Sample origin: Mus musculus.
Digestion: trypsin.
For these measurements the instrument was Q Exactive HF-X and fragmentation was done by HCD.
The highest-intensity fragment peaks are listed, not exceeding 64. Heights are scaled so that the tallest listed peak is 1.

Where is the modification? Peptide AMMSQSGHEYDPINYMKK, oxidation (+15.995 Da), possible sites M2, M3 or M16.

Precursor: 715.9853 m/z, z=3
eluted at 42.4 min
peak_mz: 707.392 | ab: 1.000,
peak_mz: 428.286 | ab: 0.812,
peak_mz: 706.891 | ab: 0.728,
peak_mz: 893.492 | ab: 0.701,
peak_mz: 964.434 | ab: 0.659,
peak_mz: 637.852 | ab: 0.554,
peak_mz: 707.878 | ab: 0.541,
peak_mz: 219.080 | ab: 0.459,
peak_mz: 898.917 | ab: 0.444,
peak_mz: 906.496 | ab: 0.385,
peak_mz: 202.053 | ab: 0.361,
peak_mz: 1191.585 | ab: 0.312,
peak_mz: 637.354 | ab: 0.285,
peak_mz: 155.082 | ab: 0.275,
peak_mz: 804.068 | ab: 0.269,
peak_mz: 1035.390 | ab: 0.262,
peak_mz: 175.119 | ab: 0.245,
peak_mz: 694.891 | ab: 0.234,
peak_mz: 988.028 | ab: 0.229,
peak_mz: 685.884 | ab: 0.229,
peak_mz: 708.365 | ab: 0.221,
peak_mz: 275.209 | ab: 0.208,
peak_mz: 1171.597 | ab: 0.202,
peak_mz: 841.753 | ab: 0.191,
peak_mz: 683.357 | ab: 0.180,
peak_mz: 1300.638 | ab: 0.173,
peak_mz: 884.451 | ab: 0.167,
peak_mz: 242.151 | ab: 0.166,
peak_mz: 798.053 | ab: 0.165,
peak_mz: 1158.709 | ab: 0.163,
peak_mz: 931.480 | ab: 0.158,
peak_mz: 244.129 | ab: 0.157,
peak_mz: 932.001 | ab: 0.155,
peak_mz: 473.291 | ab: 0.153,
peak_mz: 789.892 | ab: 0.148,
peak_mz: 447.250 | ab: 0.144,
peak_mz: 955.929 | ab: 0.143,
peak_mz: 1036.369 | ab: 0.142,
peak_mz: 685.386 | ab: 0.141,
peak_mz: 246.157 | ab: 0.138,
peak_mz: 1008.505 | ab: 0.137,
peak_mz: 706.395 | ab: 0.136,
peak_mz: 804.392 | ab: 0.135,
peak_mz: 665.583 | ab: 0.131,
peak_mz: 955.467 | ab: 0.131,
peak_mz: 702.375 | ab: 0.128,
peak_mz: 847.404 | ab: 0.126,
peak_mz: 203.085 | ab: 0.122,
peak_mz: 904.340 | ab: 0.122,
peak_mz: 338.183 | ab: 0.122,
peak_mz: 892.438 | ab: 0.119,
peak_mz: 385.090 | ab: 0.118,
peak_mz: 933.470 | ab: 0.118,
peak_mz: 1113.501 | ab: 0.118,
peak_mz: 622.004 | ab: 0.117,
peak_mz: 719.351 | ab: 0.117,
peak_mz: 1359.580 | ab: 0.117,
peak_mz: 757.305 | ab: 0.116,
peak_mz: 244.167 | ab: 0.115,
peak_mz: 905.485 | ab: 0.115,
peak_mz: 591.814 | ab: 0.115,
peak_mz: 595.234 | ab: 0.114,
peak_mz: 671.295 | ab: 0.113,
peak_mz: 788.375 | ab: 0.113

Putting the modification on M2 matches b2 at 219.080 and y16(2+) at 964.434; putting it on M3 does not. Judged by b2 at 219.080, y7 at 893.492 and y16(2+) at 964.434, the fit is to M2 and not to M16. Modified at M2: AM(ox)MSQSGHEYDPINYMKK.

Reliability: 0.99
What each peak is:
m/z 155.082: b2-CH4SO
m/z 219.080: b2
m/z 275.209: y2
m/z 447.250: y7(2+)
m/z 683.357: y5
m/z 719.351: y11(2+)
m/z 893.492: y7
m/z 898.917: y15(2+)
m/z 955.929: y16-NH3(2+)
m/z 964.434: y16(2+)
m/z 1008.505: y8
m/z 1171.597: y9
m/z 1300.638: y10